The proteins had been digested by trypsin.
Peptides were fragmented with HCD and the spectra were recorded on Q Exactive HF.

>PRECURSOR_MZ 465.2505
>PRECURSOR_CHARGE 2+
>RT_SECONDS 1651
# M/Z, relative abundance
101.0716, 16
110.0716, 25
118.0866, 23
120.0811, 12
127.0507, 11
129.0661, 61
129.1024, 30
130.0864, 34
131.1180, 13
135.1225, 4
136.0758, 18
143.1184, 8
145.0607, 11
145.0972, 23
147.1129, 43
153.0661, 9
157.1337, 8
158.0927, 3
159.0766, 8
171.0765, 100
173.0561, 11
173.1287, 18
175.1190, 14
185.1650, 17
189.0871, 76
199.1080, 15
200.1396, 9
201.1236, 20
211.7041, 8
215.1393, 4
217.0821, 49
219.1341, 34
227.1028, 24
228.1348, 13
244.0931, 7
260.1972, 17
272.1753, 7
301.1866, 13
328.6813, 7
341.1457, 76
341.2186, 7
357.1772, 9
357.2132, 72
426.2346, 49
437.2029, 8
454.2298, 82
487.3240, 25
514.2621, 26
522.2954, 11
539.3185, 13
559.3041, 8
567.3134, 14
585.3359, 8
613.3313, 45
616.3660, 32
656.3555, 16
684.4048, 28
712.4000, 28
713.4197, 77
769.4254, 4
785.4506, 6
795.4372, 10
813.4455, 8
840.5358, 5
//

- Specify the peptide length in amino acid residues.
  Residue count: 8.

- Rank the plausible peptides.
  {"TDPENIIK": 0.99}

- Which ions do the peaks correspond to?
  y1	147.1129
y2	260.1972
y4	487.3240
y5	616.3660
y6	713.4197
y6(2+)	357.2132
b2	217.0821
y1-H2O	129.1024
y1-NH3	130.0864
a2	189.0871
internal-PEN	341.1457
internal-NII	341.2186
internal-ENI	357.1772
internal-PENI	454.2298
internal-PENII	567.3134